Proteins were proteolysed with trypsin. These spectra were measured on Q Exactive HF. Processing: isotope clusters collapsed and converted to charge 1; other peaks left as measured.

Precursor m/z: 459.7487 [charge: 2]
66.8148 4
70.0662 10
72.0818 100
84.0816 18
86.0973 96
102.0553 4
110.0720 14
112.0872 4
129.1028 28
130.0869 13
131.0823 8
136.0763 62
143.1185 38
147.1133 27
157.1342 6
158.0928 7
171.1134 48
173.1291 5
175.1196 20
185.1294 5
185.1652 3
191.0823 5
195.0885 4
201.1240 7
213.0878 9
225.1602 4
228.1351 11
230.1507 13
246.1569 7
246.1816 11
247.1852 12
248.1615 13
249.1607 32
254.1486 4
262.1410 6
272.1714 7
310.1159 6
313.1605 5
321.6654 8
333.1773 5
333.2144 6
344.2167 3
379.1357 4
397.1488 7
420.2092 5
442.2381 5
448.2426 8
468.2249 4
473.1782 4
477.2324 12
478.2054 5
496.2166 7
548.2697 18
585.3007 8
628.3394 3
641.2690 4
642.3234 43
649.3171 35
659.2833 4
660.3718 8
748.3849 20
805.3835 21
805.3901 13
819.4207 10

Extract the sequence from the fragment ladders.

The precursor at m/z 459.7487 with charge 2+ has a neutral mass of 917.483 Da.

y series, C-terminal end first, starting from the mass of water plus a proton (19.018):
y1 147.1133: +128.0955 = K
y2 262.1410: +115.0277 = D
y3 333.1773: +71.0363 = A
y4 420.2092: +87.0319 = S
y5 477.2324: +57.0232 = G
y6 548.2697: +71.0373 = A
y7 649.3171: +101.0474 = T
y8 748.3849: +99.0678 = V
y9 819.4207: +71.0358 = A
Last y ion to MH+: 99.07 = V

The peptide comes out as VAVTAGSADK, calculated mass 917.482 Da.

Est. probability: 99%
Interpreted peaks: 72.0818 = Imm-V, 84.0816 = Imm-K-NH3, 129.1028 = y1-H2O, 130.0869 = y1-NH3, 143.1185 = a2, 147.1133 = y1, 171.1134 = b2, 262.1410 = y2, 333.1773 = y3, 420.2092 = y4, 477.2324 = y5, 548.2697 = y6, 649.3171 = y7, 748.3849 = y8, 819.4207 = y9